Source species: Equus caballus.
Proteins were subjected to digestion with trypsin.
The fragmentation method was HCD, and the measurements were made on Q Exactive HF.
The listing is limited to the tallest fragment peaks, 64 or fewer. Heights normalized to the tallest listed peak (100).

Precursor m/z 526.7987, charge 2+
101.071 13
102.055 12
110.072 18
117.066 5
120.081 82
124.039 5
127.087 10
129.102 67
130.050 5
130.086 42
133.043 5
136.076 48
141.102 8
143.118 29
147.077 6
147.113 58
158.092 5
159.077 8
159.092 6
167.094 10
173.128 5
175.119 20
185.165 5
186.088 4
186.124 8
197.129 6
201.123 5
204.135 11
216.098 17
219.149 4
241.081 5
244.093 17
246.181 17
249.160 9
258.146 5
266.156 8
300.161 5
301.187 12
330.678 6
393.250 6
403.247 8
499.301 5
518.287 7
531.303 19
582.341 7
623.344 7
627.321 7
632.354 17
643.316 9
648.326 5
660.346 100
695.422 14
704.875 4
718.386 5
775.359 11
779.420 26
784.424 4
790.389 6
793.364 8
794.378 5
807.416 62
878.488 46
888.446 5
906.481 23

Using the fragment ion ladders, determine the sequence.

Precursor record: m/z 526.7987 | charge 2+ | neutral mass 1051.583 Da.

y series, C-terminal residue first, counted from water plus a proton (19.018):
y1 147.113: +128.095 = K
y2 246.181: +99.068 = V
y3 393.250: +147.069 = F
What remains between the final y ion and the whole peptide (MH+)? 659.34 = an unread stretch

Series: b; read from: N-terminus; start: a proton (1.007):
b ion 403.247: +402.240 = an unread stretch
b ion 531.303: +128.056 = Q
b ion 660.346: +129.043 = E
b ion 807.416: +147.070 = F
b ion 906.481: +99.065 = V
Taking water and the last b ion from MH+ leaves 128.10 = K

What the steps support is <402.240>QEFVK; they leave the rest open.

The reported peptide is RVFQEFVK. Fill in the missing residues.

RVF accounts for the 402.240 gap (calc. 402.238).
Calculated mass 1051.581 Da; observed 1051.583 Da.

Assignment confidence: confident, 98%
Fragment matches: b5 (660.346) | imm F (120.081) | y1-H2O (129.102) | b6 (807.416) | y1 (147.113) | a7 (878.488) | y1-NH3 (130.086) | a6 (779.420) | b7 (906.481) | b4 (531.303) | y2 (246.181) | a5 (632.354) | imm Q (101.071) | imm E (102.055) | b5-NH3 (643.316) | b3 (403.247) | b4++ (266.156) | p-NH3++ (518.287) | b5++ (330.678) | b6-NH3 (790.389) | y3 (393.250)